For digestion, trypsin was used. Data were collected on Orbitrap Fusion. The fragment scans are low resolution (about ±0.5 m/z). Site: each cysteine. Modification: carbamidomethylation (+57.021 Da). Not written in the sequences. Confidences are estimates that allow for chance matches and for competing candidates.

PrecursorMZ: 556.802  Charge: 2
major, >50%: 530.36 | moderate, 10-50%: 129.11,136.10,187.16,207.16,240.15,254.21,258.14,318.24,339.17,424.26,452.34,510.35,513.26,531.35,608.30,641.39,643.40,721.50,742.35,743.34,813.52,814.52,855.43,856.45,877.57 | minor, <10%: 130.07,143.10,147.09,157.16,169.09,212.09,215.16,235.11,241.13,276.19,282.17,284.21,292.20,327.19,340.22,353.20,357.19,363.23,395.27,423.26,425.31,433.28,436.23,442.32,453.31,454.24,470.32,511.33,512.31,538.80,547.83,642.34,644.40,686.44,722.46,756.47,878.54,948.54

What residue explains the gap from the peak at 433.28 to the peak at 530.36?
It works out to 97.08, which fits proline (P) (residue mass 97.05).

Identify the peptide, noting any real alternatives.
EGIGLIPDNGK [confident]

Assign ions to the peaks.
y1-H2O: 129.11
y1: 147.09
b2-H2O: 169.09
b2: 187.16
b3-H2O: 282.17
y3: 318.24
b4-H2O: 339.17
b4: 357.19
y4: 433.28
a5: 442.32
b5-H2O: 452.34
b5-H2O iso1: 453.31
b5: 470.32
y5-H2O: 512.31
y5-NH3: 513.26
y5: 530.36
y5 iso1: 531.35
precursor-H2O++: 547.83
y6: 643.40
y6 iso1: 644.40
y7: 756.47
y8: 813.52
y8 iso1: 814.52
b10-H2O: 948.54

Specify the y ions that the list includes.
y1, y3, y4, y5, y6, y7 and y8.

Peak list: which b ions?
b2, b4 and b5.